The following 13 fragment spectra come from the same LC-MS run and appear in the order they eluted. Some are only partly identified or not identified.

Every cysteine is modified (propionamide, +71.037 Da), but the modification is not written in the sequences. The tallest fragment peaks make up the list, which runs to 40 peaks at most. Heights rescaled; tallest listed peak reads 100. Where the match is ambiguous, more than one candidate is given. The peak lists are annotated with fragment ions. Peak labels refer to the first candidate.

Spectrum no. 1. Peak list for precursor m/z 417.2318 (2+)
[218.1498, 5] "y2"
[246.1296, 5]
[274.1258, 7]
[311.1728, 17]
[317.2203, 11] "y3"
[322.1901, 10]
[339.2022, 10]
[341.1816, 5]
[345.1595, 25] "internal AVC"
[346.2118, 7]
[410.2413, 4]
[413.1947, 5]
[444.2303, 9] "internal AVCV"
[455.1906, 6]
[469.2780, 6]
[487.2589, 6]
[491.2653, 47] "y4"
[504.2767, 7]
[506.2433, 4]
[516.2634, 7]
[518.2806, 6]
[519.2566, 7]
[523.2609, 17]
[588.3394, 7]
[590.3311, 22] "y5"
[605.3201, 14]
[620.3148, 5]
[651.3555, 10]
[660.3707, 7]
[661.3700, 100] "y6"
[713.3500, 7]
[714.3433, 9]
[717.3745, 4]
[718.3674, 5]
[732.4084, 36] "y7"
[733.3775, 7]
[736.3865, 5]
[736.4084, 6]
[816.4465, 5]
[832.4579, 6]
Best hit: TAAVCVAK
Confidence: 0.99
Modifications: only the fixed ones
Backbone bonds with an ion: 6 of 7
Stretches of unproven order: A7-K8

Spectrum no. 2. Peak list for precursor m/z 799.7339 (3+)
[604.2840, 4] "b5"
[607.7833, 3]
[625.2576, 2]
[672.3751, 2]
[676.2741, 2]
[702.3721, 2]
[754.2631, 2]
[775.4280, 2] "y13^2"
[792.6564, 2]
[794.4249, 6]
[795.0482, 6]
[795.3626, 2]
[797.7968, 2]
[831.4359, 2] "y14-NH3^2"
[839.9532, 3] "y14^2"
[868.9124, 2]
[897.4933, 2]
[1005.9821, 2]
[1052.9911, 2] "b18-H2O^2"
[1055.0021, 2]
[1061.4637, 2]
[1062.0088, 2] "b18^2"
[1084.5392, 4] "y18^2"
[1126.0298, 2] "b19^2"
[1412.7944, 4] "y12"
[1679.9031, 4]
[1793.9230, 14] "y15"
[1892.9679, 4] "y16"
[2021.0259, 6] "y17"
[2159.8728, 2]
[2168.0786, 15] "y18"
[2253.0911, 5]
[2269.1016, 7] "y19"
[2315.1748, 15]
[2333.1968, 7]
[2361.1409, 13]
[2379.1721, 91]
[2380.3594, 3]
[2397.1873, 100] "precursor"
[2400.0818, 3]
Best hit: QTM(ox)QVDEHARPQTTLEQLQK
Confidence: 0.99
Modifications: oxidation on M3
Backbone bonds with an ion: 10 of 19
Source protein: 3-ketoacyl-CoA thiolase, mitochondrial (ACAA2, P42765)
Stretches of unproven order: A9-L18

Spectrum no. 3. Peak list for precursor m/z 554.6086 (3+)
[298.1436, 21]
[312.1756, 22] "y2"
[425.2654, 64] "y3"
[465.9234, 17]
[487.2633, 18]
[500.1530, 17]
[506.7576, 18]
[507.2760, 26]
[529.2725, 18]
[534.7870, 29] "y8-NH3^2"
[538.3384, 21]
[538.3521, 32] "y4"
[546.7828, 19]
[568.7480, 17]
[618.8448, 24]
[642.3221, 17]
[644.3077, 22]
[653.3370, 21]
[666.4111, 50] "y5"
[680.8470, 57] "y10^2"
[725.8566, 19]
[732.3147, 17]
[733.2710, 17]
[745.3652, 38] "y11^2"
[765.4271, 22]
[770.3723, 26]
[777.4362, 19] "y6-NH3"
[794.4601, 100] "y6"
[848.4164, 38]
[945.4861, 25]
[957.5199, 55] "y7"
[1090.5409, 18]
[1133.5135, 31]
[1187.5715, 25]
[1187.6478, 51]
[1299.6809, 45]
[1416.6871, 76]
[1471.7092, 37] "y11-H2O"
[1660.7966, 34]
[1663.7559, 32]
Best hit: TAECTQYQQILHR
Confidence: 0.99
Modifications: only the fixed ones
Backbone bonds with an ion: 8 of 12
Source protein: Calcium-responsive transactivator (SS18L1, O75177)
Stretches of unproven order: T1-A2, C4-Q6, H12-R13

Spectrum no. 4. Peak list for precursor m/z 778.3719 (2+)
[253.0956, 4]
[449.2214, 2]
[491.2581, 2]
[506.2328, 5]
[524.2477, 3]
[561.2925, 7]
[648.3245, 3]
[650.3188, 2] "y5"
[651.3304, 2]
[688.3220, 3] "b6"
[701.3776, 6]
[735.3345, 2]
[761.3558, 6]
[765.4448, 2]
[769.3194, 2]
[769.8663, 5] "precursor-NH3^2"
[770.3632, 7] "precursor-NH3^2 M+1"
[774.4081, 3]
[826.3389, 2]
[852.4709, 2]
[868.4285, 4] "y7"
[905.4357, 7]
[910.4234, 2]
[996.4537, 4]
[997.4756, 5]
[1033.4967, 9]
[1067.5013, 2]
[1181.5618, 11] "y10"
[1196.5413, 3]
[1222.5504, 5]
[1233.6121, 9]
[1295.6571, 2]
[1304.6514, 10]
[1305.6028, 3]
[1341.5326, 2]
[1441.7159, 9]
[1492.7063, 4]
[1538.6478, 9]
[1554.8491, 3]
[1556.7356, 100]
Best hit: SCIGQQFAQM(ox)EVK
Confidence: 0.90
Modifications: oxidation on M10
Backbone bonds with an ion: 3 of 12
Source protein: Cholesterol 24-hydroxylase (CYP46A1, Q9Y6A2)
Stretches of unproven order: S1-I3, G4-Q6, F7-A8, Q9-K13

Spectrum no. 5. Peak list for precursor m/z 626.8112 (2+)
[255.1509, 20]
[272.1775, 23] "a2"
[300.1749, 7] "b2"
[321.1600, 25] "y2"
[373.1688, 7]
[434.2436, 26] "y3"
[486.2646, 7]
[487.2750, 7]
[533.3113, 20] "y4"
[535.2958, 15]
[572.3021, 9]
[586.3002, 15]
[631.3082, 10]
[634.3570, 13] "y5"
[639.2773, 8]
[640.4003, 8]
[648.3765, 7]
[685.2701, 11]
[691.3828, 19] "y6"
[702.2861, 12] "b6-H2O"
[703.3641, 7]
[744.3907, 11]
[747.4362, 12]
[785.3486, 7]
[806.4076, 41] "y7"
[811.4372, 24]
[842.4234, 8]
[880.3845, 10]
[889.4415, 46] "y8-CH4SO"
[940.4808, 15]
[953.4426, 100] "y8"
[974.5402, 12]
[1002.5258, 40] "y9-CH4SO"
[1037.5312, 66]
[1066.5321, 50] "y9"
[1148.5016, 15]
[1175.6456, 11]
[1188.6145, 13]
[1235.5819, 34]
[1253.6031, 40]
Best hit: WLM(ox)DGTVLCK
Confidence: 0.99
Modifications: oxidation on M3
Backbone bonds with an ion: 8 of 9
Source protein: Transgelin-3 (TAGLN3, Q9UI15)
Stretches of unproven order: C9-K10

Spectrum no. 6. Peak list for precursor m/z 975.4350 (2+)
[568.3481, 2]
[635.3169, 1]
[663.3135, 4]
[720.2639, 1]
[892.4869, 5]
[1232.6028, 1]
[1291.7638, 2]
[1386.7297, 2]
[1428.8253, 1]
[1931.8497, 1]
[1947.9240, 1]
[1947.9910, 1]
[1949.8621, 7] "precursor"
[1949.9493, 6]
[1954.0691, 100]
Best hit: LGEM(ox)IETAYGENFACSK
Confidence: 0.60

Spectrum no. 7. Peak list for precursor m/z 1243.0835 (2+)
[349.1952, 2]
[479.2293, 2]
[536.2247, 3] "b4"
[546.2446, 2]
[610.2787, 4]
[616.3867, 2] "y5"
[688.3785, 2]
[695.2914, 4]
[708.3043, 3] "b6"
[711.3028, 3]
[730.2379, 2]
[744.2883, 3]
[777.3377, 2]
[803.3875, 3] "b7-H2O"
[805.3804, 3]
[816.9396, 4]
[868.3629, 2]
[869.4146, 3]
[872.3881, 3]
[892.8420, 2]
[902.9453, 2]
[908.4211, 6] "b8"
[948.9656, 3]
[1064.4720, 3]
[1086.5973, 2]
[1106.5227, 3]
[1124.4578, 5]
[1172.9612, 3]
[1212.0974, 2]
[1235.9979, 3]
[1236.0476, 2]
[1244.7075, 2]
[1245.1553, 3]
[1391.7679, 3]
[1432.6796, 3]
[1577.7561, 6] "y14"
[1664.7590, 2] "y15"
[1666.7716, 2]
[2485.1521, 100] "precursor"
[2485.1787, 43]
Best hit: TCM(ox)IATISPGMASCENTLNTLR
Confidence: 0.60

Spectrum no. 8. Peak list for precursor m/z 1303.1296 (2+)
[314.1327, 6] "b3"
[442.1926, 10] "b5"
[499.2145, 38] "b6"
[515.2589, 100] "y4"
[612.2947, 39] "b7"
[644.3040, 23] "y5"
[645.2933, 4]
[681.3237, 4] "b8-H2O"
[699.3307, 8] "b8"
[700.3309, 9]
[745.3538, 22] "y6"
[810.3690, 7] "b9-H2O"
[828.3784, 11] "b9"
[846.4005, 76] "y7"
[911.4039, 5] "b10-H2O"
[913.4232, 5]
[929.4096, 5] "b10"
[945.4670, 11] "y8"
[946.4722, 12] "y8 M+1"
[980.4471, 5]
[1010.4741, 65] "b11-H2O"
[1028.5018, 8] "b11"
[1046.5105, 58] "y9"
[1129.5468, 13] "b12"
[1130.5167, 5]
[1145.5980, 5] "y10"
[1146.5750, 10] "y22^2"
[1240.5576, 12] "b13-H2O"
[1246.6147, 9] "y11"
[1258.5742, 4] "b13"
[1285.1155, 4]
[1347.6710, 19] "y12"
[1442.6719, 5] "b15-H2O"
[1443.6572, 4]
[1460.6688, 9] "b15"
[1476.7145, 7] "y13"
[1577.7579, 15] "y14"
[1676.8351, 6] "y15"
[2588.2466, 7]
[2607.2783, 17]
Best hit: (ac)-AEAGAGLSETVTETTVTVTTEPENR
Confidence: 0.99
Modifications: acetylation on the N-terminus
Backbone bonds with an ion: 18 of 24
Source protein: E3 ubiquitin-protein ligase PPP1R11 (PPP1R11, O60927)
Stretches of unproven order: A1-A3, G4-A5, P22-R25

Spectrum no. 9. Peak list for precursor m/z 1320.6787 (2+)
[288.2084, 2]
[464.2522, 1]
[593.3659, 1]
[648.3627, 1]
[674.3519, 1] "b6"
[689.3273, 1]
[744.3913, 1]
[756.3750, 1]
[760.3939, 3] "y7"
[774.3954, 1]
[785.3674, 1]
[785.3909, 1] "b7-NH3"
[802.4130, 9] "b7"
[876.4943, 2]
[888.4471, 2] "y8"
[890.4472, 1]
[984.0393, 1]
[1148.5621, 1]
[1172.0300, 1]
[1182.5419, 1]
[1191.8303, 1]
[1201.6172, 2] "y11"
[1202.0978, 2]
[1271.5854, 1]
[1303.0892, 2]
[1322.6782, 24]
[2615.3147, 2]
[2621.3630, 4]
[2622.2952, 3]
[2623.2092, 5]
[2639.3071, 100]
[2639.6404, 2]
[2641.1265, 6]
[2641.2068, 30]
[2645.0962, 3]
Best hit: LANVFEQPVAEQIEAIQQAEDGLK
Confidence: 0.60

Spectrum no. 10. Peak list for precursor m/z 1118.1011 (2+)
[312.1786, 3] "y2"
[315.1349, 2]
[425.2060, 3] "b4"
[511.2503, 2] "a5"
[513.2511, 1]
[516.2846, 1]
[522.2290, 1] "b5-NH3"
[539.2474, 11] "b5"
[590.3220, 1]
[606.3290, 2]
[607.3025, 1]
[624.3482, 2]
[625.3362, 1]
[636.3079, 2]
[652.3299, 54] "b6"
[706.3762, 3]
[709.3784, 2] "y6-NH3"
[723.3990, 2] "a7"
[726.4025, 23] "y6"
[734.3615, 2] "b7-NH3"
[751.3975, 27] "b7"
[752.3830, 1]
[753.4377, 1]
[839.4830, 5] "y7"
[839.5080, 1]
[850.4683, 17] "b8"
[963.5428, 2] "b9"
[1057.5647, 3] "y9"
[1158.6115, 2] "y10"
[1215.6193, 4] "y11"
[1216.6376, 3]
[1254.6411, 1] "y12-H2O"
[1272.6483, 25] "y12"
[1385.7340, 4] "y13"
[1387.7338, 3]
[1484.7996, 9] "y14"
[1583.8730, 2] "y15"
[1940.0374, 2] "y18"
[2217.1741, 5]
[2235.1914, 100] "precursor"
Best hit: (pyro)-QLAENLVVIGGTSMLPGFLHR
Confidence: 0.99
Modifications: cyclisation to pyroglutamate on the N-terminus
Backbone bonds with an ion: 13 of 20
Source protein: Actin-related protein 10 (ACTR10, Q9NZ32)
Stretches of unproven order: Q1-A3, S13-M14, P16-L19, H20-R21

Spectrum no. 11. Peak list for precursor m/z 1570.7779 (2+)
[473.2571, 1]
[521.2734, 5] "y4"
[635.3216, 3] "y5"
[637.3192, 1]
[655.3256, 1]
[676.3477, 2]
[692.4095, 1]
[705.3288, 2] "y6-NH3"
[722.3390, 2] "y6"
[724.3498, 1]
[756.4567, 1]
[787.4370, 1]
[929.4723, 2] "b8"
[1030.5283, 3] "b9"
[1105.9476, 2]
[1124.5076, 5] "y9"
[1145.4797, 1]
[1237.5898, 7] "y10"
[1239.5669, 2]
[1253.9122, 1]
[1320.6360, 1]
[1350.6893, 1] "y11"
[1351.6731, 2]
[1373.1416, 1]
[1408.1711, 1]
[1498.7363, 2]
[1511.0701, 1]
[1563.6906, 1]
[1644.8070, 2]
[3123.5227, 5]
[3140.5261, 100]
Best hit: LLTALNECTEWGQIFILDCLSNYNPK
Confidence: 0.90
Modifications: only the fixed ones
Backbone bonds with an ion: 8 of 25
Source protein: AP-2 complex subunit beta (AP2B1, P63010)
Stretches of unproven order: L1-C8, E10-F15, D18-L20, Y23-K26

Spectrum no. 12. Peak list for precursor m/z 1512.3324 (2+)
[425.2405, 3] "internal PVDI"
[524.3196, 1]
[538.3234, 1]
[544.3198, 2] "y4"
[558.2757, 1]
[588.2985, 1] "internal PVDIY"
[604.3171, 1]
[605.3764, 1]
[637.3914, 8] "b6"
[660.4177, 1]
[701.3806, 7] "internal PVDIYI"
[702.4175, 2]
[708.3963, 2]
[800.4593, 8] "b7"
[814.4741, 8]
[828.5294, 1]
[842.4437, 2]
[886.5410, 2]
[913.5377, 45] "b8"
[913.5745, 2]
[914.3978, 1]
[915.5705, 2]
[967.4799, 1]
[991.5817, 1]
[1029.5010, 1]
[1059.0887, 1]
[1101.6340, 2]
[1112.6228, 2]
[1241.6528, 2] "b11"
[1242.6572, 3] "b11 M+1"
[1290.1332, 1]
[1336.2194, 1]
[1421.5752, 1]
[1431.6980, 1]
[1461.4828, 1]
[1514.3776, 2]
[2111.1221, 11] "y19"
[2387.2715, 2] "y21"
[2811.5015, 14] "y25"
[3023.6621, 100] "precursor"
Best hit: IVPVDIYIPGCPPTAEALLYGILQLQR
Confidence: 0.60

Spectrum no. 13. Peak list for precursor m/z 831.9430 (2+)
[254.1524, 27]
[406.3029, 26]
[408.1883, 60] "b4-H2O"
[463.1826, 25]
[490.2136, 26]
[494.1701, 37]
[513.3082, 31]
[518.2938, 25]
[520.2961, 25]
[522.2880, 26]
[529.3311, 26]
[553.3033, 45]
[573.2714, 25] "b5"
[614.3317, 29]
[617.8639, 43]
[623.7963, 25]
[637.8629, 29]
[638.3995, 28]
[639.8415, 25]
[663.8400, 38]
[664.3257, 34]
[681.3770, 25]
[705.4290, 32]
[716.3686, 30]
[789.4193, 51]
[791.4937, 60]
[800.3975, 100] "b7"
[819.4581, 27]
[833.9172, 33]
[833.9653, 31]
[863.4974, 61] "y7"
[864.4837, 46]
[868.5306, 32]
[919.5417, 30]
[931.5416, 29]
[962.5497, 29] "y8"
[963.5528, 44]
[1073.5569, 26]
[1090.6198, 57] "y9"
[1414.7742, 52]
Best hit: (pyro)-QINSFQVFVEEVLK
Confidence: 0.60

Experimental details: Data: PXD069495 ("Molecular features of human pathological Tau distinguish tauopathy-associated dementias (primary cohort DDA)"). Origin (species): Homo sapiens. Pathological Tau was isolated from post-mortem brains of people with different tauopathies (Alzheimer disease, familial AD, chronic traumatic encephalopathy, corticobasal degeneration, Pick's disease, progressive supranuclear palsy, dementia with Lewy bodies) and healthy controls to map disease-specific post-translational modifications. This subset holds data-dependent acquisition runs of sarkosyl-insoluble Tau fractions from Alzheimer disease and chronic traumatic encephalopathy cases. Experimental condition: material: cerebral cortex; clinical group: chronic traumatic encephalopathy; extract: sarkosyl-insoluble fraction. Digestion protease: trypsin. For these measurements the instrument was timsTOF Pro.